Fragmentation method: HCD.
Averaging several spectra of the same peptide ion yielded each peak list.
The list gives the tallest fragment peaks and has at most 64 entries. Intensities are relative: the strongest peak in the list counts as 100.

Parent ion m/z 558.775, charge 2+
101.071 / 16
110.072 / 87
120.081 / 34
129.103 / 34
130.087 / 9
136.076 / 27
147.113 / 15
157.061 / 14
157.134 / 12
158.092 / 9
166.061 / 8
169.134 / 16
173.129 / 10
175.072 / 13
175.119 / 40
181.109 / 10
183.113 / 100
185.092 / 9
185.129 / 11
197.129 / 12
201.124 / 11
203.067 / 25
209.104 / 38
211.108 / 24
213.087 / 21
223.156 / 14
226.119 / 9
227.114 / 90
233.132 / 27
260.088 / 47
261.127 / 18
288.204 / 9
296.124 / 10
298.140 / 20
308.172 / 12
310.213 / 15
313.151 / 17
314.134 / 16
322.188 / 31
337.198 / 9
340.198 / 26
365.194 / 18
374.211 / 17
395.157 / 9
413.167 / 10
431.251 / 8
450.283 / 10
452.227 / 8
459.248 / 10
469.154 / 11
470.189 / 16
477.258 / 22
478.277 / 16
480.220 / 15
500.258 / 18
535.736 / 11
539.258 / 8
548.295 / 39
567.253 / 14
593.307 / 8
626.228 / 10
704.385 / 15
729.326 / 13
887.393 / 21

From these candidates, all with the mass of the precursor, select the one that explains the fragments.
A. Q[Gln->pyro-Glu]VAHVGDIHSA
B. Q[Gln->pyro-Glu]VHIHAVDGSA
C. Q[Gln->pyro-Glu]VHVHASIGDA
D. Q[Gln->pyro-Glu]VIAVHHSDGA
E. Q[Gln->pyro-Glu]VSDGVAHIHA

E
b and y ions that find a matching peak: 2 for A, 1 for B, 1 for C, 1 for D and 9 for E.

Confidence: almost certain, 99%
Fragment matches: 110.072 = imm(H), 183.113 = a2, 209.104 = y2-H2O, 211.108 = b2, 227.114 = y2, 260.088 = int(SDG), 298.140 = b3, 308.172 = int(VAH), 322.188 = y3-H2O, 340.198 = y3, 365.194 = int(GVAH), 395.157 = b4-H2O, 413.167 = b4, 459.248 = y4-H2O, 470.189 = b5, 477.258 = y4, 548.295 = y5, 704.385 = y7